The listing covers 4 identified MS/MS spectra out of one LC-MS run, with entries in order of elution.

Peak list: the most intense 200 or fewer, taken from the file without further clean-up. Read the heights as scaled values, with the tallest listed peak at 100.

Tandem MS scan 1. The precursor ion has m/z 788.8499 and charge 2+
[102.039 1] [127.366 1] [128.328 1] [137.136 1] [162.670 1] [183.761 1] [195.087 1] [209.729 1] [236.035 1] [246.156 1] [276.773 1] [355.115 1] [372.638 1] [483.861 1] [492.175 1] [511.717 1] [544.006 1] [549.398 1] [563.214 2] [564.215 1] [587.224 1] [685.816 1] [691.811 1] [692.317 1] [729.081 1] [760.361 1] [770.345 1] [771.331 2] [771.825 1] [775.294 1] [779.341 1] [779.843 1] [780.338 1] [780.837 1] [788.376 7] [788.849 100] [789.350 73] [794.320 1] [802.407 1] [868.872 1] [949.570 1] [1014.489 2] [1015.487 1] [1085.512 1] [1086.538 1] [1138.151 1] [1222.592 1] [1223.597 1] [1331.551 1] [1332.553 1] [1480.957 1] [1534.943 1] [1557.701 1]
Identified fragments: 246.156 [y2]; 802.407 [y7]; 1014.489 [y9]; 1085.512 [y10]; 1222.592 [y11]; 691.811 [y12++]; 195.087 [b2]; 355.115 [b3]; 492.175 [b4]; 563.214 [b5]; 775.294 [b7]; 1331.551 [b12]; 779.843 [p-H2O++]; 780.338 [p-NH3++]; 788.849 [p++]; 564.215 [b5 isotope]; 692.317 [y12++ isotope]; 780.837 [p-NH3++ isotope]; 789.350 [p++ isotope]; 1015.487 [y9 isotope]; 1223.597 [y11 isotope]; 1332.553 [b12 isotope]
Assignment: GHC[+57.0215]HAPDEQGLEAR, 90%

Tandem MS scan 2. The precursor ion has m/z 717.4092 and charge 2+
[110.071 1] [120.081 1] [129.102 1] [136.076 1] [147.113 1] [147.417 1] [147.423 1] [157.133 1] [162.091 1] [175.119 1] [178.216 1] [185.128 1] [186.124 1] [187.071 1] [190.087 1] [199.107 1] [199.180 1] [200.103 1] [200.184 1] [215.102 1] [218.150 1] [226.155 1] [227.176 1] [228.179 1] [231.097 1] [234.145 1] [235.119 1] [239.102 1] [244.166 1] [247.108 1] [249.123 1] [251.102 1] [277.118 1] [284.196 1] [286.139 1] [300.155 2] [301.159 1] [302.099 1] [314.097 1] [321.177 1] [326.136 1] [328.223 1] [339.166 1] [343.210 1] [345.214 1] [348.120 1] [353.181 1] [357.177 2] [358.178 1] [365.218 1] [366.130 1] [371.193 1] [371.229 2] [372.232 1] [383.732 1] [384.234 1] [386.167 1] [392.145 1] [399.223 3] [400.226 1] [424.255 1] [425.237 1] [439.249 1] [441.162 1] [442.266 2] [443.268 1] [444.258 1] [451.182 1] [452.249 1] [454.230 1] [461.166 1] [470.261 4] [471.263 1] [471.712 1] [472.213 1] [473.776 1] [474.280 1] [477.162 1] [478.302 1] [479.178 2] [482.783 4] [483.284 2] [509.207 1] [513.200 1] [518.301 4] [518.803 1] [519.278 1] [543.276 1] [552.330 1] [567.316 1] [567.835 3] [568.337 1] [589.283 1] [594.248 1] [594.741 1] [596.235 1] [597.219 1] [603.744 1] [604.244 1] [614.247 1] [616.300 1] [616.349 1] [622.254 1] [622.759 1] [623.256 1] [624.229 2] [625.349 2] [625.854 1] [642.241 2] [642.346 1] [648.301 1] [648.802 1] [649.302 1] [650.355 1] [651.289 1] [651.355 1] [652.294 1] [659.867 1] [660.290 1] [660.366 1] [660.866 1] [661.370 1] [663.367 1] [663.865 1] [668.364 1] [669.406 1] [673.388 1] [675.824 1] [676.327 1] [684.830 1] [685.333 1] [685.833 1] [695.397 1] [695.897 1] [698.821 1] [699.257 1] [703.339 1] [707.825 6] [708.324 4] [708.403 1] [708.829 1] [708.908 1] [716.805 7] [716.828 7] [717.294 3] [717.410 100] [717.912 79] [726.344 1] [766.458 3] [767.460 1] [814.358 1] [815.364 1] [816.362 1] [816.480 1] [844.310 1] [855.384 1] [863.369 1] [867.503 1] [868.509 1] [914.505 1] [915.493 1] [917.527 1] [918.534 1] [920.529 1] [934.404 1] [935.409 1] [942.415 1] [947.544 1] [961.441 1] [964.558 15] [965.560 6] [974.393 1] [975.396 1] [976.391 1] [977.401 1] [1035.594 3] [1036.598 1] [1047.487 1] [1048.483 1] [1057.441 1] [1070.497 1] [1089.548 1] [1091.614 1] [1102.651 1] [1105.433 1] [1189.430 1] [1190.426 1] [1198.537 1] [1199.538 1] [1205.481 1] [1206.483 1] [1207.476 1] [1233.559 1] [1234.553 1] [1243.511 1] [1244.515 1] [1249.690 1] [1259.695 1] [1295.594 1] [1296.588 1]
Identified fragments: 175.119 [y1]; 343.210 [y3]; 444.258 [y4]; 669.406 [y6]; 766.458 [y7]; 383.732 [y7++]; 867.503 [y8]; 964.558 [y9]; 482.783 [y9++]; 1035.594 [y10]; 518.301 [y10++]; 567.835 [y11++]; 1249.690 [y12]; 625.349 [y12++]; 660.866 [y13++]; 185.128 [b2]; 300.155 [b3]; 399.223 [b4]; 470.261 [b5]; 567.316 [b6]; 668.364 [b7]; 1091.614 [b11]; 1259.695 [b13]; 473.776 [y9-H2O++]; 616.349 [y12-H2O++]; 452.249 [b5-H2O]; 650.355 [b7-H2O]; 157.133 [a2]; 371.229 [a4]; 442.266 [a5]; 708.403 [p-H2O++]; 717.410 [p++]; 187.071 [int AD]; 199.107 [int PT]; 215.102 [int DV]; 226.155 [int PK]; 286.139 [int ADV]; 357.177 [int ADVA]; 424.255 [int TPPK]; 301.159 [b3 isotope]; 358.178 [int ADVA isotope]; 372.232 [a4 isotope]; 384.234 [y7++ isotope]; 400.226 [b4 isotope]; 443.268 [a5 isotope]; 471.263 [b5 isotope]; 474.280 [y9-H2O++ isotope]; 483.284 [y9++ isotope]; 518.803 [y10++ isotope]; 568.337 [y11++ isotope]; 625.854 [y12++ isotope]; 651.355 [b7-H2O isotope]; 661.370 [y13++ isotope]; 708.908 [p-H2O++ isotope]; 717.912 [p++ isotope]; 767.460 [y7 isotope]; 868.509 [y8 isotope]; 965.560 [y9 isotope]; 1036.598 [y10 isotope]
Assignment: LADVAPTPPKTPAR, 99%

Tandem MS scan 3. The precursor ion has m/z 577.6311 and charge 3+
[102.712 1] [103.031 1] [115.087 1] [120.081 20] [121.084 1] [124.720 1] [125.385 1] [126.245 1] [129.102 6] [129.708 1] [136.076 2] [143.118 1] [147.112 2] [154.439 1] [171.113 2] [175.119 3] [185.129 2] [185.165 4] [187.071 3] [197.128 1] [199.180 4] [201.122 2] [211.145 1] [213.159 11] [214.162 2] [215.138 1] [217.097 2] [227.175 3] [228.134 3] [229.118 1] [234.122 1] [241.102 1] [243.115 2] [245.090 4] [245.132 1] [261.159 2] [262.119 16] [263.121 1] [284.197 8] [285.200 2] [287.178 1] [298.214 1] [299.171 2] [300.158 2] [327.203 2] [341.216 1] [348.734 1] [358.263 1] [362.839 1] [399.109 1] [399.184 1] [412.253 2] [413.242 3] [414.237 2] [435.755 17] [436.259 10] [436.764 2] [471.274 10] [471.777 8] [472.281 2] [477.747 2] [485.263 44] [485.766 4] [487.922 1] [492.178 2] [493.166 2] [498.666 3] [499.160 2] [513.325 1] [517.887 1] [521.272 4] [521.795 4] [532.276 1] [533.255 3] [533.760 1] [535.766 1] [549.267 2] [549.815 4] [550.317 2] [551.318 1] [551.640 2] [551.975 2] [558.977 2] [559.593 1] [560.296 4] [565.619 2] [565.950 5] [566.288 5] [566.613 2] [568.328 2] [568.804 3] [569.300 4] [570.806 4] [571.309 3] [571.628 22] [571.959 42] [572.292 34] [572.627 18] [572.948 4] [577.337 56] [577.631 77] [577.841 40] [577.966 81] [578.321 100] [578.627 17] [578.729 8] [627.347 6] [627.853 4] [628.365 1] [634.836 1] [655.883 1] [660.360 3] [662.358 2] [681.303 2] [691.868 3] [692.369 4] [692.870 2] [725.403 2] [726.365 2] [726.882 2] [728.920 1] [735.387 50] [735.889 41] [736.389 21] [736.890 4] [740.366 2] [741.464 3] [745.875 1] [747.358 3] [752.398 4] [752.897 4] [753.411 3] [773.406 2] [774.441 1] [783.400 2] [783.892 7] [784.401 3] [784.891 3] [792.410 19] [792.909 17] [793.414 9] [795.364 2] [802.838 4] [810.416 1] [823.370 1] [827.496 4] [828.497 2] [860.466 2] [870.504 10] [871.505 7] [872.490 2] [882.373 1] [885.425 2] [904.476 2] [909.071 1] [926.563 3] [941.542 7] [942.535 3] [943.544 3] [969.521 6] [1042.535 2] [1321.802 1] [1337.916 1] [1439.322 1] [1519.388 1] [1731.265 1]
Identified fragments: 147.112 [y1]; 549.267 [y4]; 662.358 [y5]; 904.476 [y7]; 521.272 [y8++]; 570.806 [y9++]; 627.347 [y10++]; 691.868 [y11++]; 735.387 [y12++]; 792.410 [y13++]; 262.119 [b2]; 129.102 [y1-H2O]; 726.882 [y12-NH3++]; 783.400 [y13-H2O++]; 245.090 [b2-NH3]; 783.892 [b13-H2O++]; 234.122 [a2]; 571.628 [p-H2O+++]; 571.959 [p-NH3+++]; 577.631 [p+++]; 185.165 [int LV-CO]; 199.180 [int IL-CO]; 213.159 [int LV]; 227.175 [int IL]; 120.081 [imm F]; 121.084 [imm F isotope]; 214.162 [int LV isotope]; 263.121 [b2 isotope]; 571.309 [y9++ isotope]; 572.292 [p-NH3+++ isotope]; 572.627 [p-NH3+++ 2nd isotope]; 577.966 [p+++ isotope]; 627.853 [y10++ isotope]; 692.369 [y11++ isotope]; 692.870 [y11++ 2nd isotope]; 735.889 [y12++ isotope]; 736.389 [y12++ 2nd isotope]; 736.890 [y12++ 3rd isotope]; 784.401 [b13-H2O++ isotope]; 792.909 [y13++ isotope]; 793.414 [y13++ 2nd isotope]
Assignment: FNSELVHEILC[+57.0215]LEK, 99%

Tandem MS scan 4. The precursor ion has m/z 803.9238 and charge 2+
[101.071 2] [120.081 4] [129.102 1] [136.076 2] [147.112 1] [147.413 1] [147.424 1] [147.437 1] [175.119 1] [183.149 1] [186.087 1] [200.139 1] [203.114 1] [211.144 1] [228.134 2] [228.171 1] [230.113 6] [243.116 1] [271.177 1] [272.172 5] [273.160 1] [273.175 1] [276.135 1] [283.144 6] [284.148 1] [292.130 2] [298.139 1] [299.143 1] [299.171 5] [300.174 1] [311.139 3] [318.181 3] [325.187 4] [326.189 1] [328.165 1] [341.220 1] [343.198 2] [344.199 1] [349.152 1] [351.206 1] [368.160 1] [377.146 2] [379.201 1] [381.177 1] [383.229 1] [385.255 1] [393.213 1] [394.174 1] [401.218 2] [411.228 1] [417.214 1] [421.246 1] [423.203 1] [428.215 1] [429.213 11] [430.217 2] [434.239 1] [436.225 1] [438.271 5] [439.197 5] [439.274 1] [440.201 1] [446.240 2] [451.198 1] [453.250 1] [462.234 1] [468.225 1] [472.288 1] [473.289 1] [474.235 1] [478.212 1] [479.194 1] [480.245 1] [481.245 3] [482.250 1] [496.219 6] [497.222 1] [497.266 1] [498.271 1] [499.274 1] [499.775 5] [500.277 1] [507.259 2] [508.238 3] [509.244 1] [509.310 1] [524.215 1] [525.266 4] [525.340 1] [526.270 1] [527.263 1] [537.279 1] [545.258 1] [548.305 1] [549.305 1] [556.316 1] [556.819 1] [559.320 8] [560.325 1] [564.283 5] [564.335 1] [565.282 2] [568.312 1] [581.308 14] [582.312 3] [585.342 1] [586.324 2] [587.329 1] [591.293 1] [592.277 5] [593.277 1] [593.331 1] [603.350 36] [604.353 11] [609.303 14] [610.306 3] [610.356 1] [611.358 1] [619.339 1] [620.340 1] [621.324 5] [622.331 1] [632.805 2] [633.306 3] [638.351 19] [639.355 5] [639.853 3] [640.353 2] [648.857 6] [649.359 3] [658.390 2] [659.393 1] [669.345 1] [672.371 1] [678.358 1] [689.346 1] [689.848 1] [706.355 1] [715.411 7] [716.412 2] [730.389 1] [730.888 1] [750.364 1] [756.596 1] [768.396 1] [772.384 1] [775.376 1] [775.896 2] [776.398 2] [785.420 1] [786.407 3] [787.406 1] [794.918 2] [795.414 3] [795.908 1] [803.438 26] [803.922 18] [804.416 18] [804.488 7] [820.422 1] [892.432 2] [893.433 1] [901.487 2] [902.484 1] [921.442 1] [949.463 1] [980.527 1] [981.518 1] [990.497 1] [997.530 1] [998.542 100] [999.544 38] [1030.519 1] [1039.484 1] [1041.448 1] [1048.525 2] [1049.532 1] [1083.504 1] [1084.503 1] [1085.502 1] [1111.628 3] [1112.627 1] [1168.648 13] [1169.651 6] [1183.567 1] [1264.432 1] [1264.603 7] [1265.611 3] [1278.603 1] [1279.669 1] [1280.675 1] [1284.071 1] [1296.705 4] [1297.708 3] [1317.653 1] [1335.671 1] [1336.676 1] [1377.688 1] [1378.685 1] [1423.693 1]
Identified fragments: 175.119 [y1]; 272.172 [y2]; 385.255 [y3]; 472.288 [y4]; 559.320 [y5]; 658.390 [y6]; 715.411 [y7]; 901.487 [y8]; 998.542 [y9]; 499.775 [y9++]; 1111.628 [y10]; 556.316 [y10++]; 1168.648 [y11]; 1296.705 [y12]; 648.857 [y12++]; 730.389 [y13++]; 311.139 [b2]; 439.197 [b3]; 496.219 [b4]; 609.303 [b5]; 706.355 [b6]; 892.432 [b7]; 949.463 [b8]; 1048.525 [b9]; 1335.671 [b12]; 980.527 [y9-H2O]; 981.518 [y9-NH3]; 1279.669 [y12-NH3]; 478.212 [b4-H2O]; 479.194 [b4-NH3]; 591.293 [b5-H2O]; 592.277 [b5-NH3]; 1030.519 [b9-H2O]; 1317.653 [b12-H2O]; 283.144 [a2]; 468.225 [a4]; 581.308 [a5]; 678.358 [a6]; 794.918 [p-H2O++]; 795.414 [p-NH3++]; 803.922 [p++]; 183.149 [int LP-CO]; 186.087 [int QG]; 211.144 [int LP]; 292.130 [int YQ]; 299.171 [int QGL]; 349.152 [int YQG]; 462.234 [int YQGL]; 527.263 [int PWGVS]; 101.071 [imm Q]; 120.081 [imm F]; 136.076 [imm Y]; 273.175 [y2 isotope]; 284.148 [a2 isotope]; 300.174 [int QGL isotope]; 440.201 [b3 isotope]; 473.289 [y4 isotope]; 497.222 [b4 isotope]; 500.277 [y9++ isotope]; 556.819 [y10++ isotope]; 560.325 [y5 isotope]; 582.312 [a5 isotope]; 593.277 [b5-NH3 isotope]; 610.306 [b5 isotope]; 649.359 [y12++ isotope]; 659.393 [y6 isotope]; 716.412 [y7 isotope]; 730.888 [y13++ isotope]; 893.433 [b7 isotope]; 902.484 [y8 isotope]; 999.544 [y9 isotope]; 1049.532 [b9 isotope]; 1112.627 [y10 isotope]; 1169.651 [y11 isotope]; 1280.675 [y12-NH3 isotope]; 1297.708 [y12 isotope]; 1336.676 [b12 isotope]
Assignment: FYQGLPWGVSSLPR, 99%

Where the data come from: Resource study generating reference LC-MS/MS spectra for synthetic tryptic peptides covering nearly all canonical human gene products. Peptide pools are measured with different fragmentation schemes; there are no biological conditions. Experimental condition: run type: standard. Fragmentation mode: HCD. The peptides are synthetic standards.